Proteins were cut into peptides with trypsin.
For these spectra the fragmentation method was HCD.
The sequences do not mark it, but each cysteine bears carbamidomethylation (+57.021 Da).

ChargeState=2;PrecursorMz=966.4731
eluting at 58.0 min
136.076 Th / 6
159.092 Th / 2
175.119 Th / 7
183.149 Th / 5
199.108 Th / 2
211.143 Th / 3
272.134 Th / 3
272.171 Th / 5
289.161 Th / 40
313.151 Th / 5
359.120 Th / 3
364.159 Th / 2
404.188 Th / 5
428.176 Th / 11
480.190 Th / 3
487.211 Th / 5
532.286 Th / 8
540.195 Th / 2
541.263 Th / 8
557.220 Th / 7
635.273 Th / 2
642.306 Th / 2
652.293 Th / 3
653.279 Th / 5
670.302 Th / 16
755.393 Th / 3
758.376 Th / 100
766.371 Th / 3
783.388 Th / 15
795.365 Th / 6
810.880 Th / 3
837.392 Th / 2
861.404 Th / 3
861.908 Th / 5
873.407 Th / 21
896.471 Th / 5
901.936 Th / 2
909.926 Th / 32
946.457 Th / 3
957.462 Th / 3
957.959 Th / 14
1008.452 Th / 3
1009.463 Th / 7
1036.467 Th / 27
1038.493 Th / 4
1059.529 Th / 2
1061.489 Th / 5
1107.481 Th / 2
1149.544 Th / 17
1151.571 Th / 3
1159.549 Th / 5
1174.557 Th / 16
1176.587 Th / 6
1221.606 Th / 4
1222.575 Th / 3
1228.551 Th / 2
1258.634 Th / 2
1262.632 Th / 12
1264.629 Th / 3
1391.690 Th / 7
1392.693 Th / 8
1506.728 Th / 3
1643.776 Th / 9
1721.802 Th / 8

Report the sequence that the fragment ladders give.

Neutral precursor mass: 1930.932 Da, from m/z 966.4731 at charge 2+.

Series: y; read from: C-terminus; start: water plus a proton (19.018):
y1 175.119: +156.101 = R
y2 289.161: +114.042 = N
y3 404.188: +115.027 = D
y4 532.286: +128.098 = K
y6 758.376: +226.090 = maybe E + P; order not shown
y7 873.407: +115.031 = D
y8 1036.467: +163.060 = Y
y9 1149.544: +113.077 = L/I
y10 1262.632: +113.088 = L/I
y11 1391.690: +129.058 = E
y12 1506.728: +115.038 = D
y14 1721.802: +215.074 = maybe N + T, or Q + S; order not shown
From the last y ion to the intact peptide (MH+): 210.14 = maybe L/I + P; order not shown

b ions read from the N-terminal end; the starting point is a proton (1.007):
b2 211.143: +210.136 = maybe L/I + P; order not shown
b? 541.263: +330.120 = an unassigned stretch
b? 670.302: +129.039 = E
b? 783.388: +113.086 = L/I
b? 896.471: +113.083 = L/I
b? 1059.529: +163.058 = Y
b? 1174.557: +115.028 = D
b? 1643.776: +469.219 = an unassigned stretch
From: last b ion; to: whole peptide (MH+ - H2O); difference: 270.15 = maybe N + R; order not shown

Sequence with mass gaps: {210.136}{215.074}DELLYD{226.090}KDNR. Mass does not tell L from I, so L stands for either.

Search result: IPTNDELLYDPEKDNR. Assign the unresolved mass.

IP weighs 210.137, for the gap of 210.136.
TN weighs 215.091, for the gap of 215.074.
PE weighs 226.095, for the gap of 226.090.
Its calculated mass is 1930.927 Da, and the precursor gives 1930.932.

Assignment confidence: near certain
Peak labels: immonium Y = 136.076, y1 = 175.119, a2 = 183.149, int. PT = 199.108, b2 = 211.143, y2-NH3 = 272.134, y2 = 289.161, int. PTN = 313.151, int. NDE = 359.120, y3 = 404.188, int. PTND = 428.176, int. EKDN = 487.211, y4 = 532.286, b5 = 541.263, int. PTNDE = 557.220, a6 = 642.306, b6-H2O = 652.293, b6-NH3 = 653.279, b6 = 670.302, a7 = 755.393, y6 = 758.376, b7-NH3 = 766.371, b7 = 783.388, y13++ = 810.880, y14++ = 861.404, y14++ M+1 = 861.908, y7 = 873.407, b8 = 896.471, y15++ = 909.926, parent-H2O++ = 957.462, parent-NH3++ = 957.959, y8 = 1036.467, b9 = 1059.529, y9 = 1149.544, b10 = 1174.557, y10 = 1262.632, y11 = 1391.690, y11 M+1 = 1392.693, y12 = 1506.728, b14 = 1643.776, y14 = 1721.802